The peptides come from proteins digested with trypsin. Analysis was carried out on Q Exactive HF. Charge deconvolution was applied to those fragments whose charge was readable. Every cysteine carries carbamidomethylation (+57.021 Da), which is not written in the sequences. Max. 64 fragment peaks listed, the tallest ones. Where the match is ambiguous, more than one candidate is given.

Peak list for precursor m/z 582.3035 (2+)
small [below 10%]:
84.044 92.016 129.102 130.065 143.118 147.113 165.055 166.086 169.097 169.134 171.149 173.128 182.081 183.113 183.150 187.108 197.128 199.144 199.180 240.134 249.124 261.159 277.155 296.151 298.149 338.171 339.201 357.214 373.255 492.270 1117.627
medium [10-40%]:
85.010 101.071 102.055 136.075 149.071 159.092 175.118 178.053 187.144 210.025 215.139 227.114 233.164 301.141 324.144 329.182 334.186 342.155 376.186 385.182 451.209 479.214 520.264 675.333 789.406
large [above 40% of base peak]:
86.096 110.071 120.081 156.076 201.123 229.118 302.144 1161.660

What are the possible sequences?
VEFLPVHWH (99%)

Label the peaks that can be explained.
156.08 = y1 | 342.16 = y2 | 479.21 = y3 | 675.33 = y5 | 338.17 = y5 2+ | 229.12 = b2 | 376.19 = b3 | 324.14 = y2-H2O | 201.12 = a2 | 169.13 = internal PV-CO | 197.13 = internal PV | 233.16 = internal FL-CO | 261.16 = internal FL | 334.19 = internal PVH | 520.26 = internal PVHW | 84.04 = E-H2O immonium | 86.10 = L/I immonium | 102.06 = E immonium | 110.07 = H immonium | 120.08 = F immonium | 159.09 = W immonium